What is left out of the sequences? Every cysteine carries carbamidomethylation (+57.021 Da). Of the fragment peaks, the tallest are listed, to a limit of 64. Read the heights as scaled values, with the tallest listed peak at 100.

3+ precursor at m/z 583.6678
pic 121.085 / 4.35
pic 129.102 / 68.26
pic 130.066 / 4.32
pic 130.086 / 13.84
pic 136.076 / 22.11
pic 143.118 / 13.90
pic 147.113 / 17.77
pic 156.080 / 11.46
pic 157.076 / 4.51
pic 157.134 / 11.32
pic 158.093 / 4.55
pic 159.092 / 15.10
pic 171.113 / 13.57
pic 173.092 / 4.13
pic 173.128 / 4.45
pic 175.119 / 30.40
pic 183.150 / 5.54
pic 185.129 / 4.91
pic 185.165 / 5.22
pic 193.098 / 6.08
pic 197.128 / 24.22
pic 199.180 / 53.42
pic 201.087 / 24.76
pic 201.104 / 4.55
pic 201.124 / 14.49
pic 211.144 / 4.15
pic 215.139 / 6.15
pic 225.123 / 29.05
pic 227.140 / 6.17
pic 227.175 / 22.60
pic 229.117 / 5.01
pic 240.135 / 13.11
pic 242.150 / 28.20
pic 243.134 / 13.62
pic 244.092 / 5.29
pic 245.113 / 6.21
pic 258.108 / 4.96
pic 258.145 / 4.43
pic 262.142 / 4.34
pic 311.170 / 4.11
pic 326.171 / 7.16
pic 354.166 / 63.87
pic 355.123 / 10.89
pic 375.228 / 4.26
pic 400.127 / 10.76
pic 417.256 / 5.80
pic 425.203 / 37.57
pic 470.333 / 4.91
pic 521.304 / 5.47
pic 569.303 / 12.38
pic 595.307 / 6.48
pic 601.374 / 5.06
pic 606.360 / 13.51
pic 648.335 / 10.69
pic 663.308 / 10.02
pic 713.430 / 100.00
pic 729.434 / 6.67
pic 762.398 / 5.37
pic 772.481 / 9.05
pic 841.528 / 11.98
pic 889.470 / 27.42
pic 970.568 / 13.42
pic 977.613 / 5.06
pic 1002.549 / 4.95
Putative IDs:
* [-17.0265]-QLEALGLAEKPQLVTR (near certain)
Modified residues: cyclisation to pyroglutamate on the N-terminus; Formula: C78H133N21O24; Intensity explained: 41%; Backbone bonds with an ion: 10 of 15; Organism: Mus musculus; Neutral mass: 1747.982 Da
Peak labels: {"y1-NH3": 158.093, "y1": 175.119, "a2": 197.128, "b2": 225.123, "int(ALG)": 242.150, "a3": 326.171, "b3": 354.166, "b4": 425.203, "y9++": 521.304, "b6": 595.307, "y11++": 606.360, "y6": 713.430, "b8-NH3": 762.398, "y7": 841.528, "y8": 970.568}

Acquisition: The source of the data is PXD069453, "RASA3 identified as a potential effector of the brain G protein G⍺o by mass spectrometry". The sample material stems from Mus musculus. Conditions of this sample: material: whole brain lysate immunoprecipitate; treatment: anti-Gαo IP, GTPγS; dose: 100 µM nucleotide; extract: gel plug in-gel tryptic digest. The peptides come from proteins digested with trypsin. The mass spectrometer used for acquisition was Q Exactive Plus.